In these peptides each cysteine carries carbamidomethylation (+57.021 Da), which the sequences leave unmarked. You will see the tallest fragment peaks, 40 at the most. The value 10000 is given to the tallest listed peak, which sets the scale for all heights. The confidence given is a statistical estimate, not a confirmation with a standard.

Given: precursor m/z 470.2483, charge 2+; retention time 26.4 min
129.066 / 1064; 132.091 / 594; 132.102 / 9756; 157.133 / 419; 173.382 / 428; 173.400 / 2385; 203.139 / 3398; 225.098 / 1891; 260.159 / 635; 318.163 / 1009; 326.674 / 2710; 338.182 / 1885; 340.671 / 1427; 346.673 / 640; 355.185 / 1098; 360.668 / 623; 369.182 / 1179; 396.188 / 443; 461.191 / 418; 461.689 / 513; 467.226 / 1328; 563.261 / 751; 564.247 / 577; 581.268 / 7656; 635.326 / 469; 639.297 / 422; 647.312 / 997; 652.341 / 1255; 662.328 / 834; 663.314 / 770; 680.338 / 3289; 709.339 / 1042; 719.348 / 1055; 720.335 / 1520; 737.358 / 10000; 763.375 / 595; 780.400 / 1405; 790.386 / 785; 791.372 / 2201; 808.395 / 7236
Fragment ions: 132.102 y(1); 203.139 y(2); 260.159 y(3); 225.098 b(2); 338.182 b(3); 467.226 b(4); 581.268 b(5); 680.338 b(6); 340.671 b(6)^2; 737.358 b(7); 369.182 b(7)^2; 808.395 b(8); 563.261 b(5)-18; 564.247 b(5)-17; 662.328 b(6)-18; 663.314 b(6)-17; 719.348 b(7)-18; 720.335 b(7)-17; 360.668 b(7)-17^2; 790.386 b(8)-18; 791.372 b(8)-17; 396.188 b(8)-17^2; 652.341 a(6); 780.400 a(8); 129.066 GA internal
Putative peptide: SHLENVGAL, 0.99
Calculated mass: 938.4821 Da
Bond coverage: 7 of 8
Protein's organism: Ferrimicrobium acidiphilum
Neutral mass: 938.482 Da
Residues whose order the peaks leave open: S1-H2

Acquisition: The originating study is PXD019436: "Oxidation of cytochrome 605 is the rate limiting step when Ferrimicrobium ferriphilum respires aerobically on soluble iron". Species: Ferrimicrobium acidiphilum DSM 19497. Sample details: run type: fraction series; strain: DSM 19497; material: cells; fraction: basic reverse phase fraction 05. Protein cleavage by trypsin. Fragmentation was carried out by HCD, with Orbitrap Fusion as the instrument.